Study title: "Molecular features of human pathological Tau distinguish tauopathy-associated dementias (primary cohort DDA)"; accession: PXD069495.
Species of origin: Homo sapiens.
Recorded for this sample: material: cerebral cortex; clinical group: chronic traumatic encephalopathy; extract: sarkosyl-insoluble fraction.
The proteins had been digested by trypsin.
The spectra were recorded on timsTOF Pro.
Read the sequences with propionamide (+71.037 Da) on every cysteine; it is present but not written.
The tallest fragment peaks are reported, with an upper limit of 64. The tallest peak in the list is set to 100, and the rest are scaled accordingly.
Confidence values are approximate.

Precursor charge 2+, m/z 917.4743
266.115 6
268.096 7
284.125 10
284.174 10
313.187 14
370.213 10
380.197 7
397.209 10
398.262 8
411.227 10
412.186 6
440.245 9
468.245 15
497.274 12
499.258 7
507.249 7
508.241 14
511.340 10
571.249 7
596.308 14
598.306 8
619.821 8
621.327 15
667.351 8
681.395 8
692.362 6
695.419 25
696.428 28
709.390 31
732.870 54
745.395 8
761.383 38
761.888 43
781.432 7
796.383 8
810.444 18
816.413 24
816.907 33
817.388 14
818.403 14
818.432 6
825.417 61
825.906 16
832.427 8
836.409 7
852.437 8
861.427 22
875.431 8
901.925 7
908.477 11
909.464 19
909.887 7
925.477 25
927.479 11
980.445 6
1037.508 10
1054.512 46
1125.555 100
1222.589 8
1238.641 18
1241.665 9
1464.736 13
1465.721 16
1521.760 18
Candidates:
- LAQGPELAEDDANLLHK (confidence 0.99)
Modifications: none; Calculated mass: 1832.9268 Da; Error: +3.9 ppm; Explained intensity: 66%; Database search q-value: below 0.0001; From protein: Actin-binding protein WASF1 (WASF1, Q92558); Species: Homo sapiens; Precursor neutral mass: 1832.934 Da
Annotated peaks:
266.115 6 int(GPE-H2O)
268.096 7 ?
284.125 10 int(GPE)
284.174 10 y2
313.187 14 b3
370.213 10 b4
380.197 7 ?
397.209 10 int(GPEL)
398.262 8 ?
411.227 10 int(PELA)
412.186 6 int(QGPE)
440.245 9 ?
468.245 15 ?
497.274 12 ?
499.258 7 ?
507.249 7 ?
508.241 14 ?
511.340 10 ?
571.249 7 ?
596.308 14 b6
598.306 8 ?
619.821 8 y11^2
621.327 15 ?
667.351 8 ?
681.395 8 a7
692.362 6 b7-NH3
695.419 25 y6
696.428 28 ?
709.390 31 b7
732.870 54 y13^2
745.395 8 ?
761.383 38 y14^2
761.888 43 y14^2 isotope
781.432 7 ?
796.383 8 ?
810.444 18 y7
816.413 24 y15-H2O^2
816.907 33 y15-NH3^2
817.388 14 ?
818.403 14 ?
818.432 6 ?
825.417 61 y15^2
825.906 16 ?
832.427 8 ?
836.409 7 ?
852.437 8 ?
861.427 22 ?
875.431 8 ?
901.925 7 ?
908.477 11 prec-H2O^2
909.464 19 b9
909.887 7 ?
925.477 25 y8
927.479 11 ?
980.445 6 ?
1037.508 10 y9-NH3
1054.512 46 y9
1125.555 100 y10
1222.589 8 ?
1238.641 18 y11
1241.665 9 ?
1464.736 13 y13
1465.721 16 ?
1521.760 18 y14